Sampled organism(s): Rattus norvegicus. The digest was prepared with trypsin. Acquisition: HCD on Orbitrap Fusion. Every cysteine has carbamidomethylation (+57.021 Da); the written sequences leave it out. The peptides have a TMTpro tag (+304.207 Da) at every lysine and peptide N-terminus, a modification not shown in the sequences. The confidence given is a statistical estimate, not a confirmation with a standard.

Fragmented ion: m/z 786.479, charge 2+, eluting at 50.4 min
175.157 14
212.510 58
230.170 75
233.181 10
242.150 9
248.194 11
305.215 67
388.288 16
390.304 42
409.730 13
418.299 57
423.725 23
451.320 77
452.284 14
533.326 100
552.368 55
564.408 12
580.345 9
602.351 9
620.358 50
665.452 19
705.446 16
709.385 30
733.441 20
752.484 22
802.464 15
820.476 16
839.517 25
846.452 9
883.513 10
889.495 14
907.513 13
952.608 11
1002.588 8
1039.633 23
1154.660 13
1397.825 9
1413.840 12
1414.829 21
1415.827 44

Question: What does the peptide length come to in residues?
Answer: Number of residues: 9.

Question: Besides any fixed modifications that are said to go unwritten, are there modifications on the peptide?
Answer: No modification to report.

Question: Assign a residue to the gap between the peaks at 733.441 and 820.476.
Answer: With a residue mass of 87.032, serine (S) matches the gap of 87.035.

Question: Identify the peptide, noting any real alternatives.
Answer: IDSISSLTK
Probability: 0.99

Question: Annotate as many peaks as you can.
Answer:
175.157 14 n/a
212.510 58 n/a
230.170 75 n/a
233.181 10 n/a
242.150 9 n/a
248.194 11 n/a
305.215 67 cleaved tag
388.288 16 n/a
390.304 42 a1
409.730 13 n/a
418.299 57 b1
423.725 23 n/a
451.320 77 y1
452.284 14 n/a
533.326 100 b2
552.368 55 y2
564.408 12 n/a
580.345 9 n/a
602.351 9 b3-H2O
620.358 50 b3
665.452 19 y3
705.446 16 a4
709.385 30 n/a
733.441 20 b4
752.484 22 y4
802.464 15 b5-H2O
820.476 16 b5
839.517 25 y5
846.452 9 n/a
883.513 10 n/a
889.495 14 b6-H2O
907.513 13 b6
952.608 11 y6
1002.588 8 b7-H2O
1039.633 23 y7
1154.660 13 y8
1397.825 9 n/a
1413.840 12 n/a
1414.829 21 n/a
1415.827 44 n/a

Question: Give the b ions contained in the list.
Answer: b1, b2, b3, b4, b5 and b6.